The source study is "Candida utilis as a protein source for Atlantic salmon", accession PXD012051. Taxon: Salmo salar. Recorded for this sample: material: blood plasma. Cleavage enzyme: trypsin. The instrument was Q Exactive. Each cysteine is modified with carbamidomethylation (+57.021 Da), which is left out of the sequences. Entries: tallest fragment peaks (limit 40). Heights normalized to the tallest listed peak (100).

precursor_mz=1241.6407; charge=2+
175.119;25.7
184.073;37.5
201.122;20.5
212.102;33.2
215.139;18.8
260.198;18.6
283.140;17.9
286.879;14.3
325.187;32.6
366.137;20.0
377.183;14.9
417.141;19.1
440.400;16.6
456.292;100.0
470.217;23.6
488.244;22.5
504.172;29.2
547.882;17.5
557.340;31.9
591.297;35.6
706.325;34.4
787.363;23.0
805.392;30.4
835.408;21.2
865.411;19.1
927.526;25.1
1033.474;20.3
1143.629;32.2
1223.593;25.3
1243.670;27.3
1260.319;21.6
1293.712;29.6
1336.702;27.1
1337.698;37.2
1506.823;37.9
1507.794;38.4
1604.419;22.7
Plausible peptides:
1. DATM[Oxidation]SILDIGLLTGFIVDTDDLK (0.90)
Theoretical neutral mass: 2481.2560 Da | Precursor mass error: +4.4 ppm | Observed mass: 2481.267 Da | Residues whose order the peaks leave open: D1-I9, T13-I16, T19-D21, L22-K23
Peak assignments:
175.119;25.7 = unassigned
184.073;37.5 = unassigned
201.122;20.5 = unassigned
212.102;33.2 = unassigned
215.139;18.8 = unassigned
260.198;18.6 = y2
283.140;17.9 = unassigned
286.879;14.3 = unassigned
325.187;32.6 = unassigned
366.137;20.0 = unassigned
377.183;14.9 = unassigned
417.141;19.1 = b4-H2O
440.400;16.6 = unassigned
456.292;100.0 = unassigned
470.217;23.6 = unassigned
488.244;22.5 = unassigned
504.172;29.2 = b5-H2O
547.882;17.5 = unassigned
557.340;31.9 = unassigned
591.297;35.6 = y5
706.325;34.4 = y6
787.363;23.0 = unassigned
805.392;30.4 = y7
835.408;21.2 = unassigned
865.411;19.1 = unassigned
927.526;25.1 = unassigned
1033.474;20.3 = b10
1143.629;32.2 = unassigned
1223.593;25.3 = y11
1243.670;27.3 = unassigned
1260.319;21.6 = unassigned
1293.712;29.6 = unassigned
1336.702;27.1 = y12
1337.698;37.2 = y12 M+1
1506.823;37.9 = y14
1507.794;38.4 = unassigned
1604.419;22.7 = unassigned